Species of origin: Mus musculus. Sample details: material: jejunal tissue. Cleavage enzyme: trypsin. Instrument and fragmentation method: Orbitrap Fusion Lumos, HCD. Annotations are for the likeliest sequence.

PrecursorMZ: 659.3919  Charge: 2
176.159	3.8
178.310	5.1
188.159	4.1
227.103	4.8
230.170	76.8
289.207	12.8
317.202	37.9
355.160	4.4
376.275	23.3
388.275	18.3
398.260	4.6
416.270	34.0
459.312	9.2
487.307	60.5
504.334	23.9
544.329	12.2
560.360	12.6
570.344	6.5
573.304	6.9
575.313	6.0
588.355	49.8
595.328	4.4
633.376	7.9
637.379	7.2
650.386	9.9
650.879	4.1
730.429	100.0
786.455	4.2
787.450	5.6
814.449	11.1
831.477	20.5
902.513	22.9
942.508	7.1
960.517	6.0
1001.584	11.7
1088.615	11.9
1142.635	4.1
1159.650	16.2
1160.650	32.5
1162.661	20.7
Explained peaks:
| m/z | ion |
|---|---|
| 376.275 | y1 +K[+229.1629] |
| 504.334 | y2 +Q |
| 633.376 | y3 +E |
| 730.429 | y4 +P |
| 831.477 | y5 +T |
| 902.513 | y6 +A |
| 1001.584 | y7 +V |
| 317.202 | b1 +[+229.1629]-S |
| 416.270 | b2 +V |
| 487.307 | b3 +A |
| 588.355 | b4 +T |
| 814.449 | b6 +PE |
| 942.508 | b7 +Q |
| 398.260 | b2-H2O |
| 570.344 | b4-H2O |
| 289.207 | a1 |
| 388.275 | a2 |
| 459.312 | a3 |
| 560.360 | a4 |
| 786.455 | a6 |
| 650.386 | precursor-H2O(2+) |
| 650.879 | precursor-NH3(2+) |
| 227.103 | internal PE |
| 355.160 | internal PEQ |
| 230.170 | cleaved tag |
Potential peptides:
* [+229.1629]-SVATPEQK[+229.1629] [very high]
PTMs: a TMT 6/10/11-plex tag on the N-terminus and a TMT 6/10/11-plex tag on K8 | Elemental formula: C52[13C]8H102N12[15N]2O18 | Calculated mass: 1316.7706 Da | Mass error: -1.0 ppm | Share of listed intensity explained: 80% | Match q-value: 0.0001 | Protein: Glutathione hydrolase 1 proenzyme (Ggt1, Q60928) | Measured neutral mass: 1316.769 Da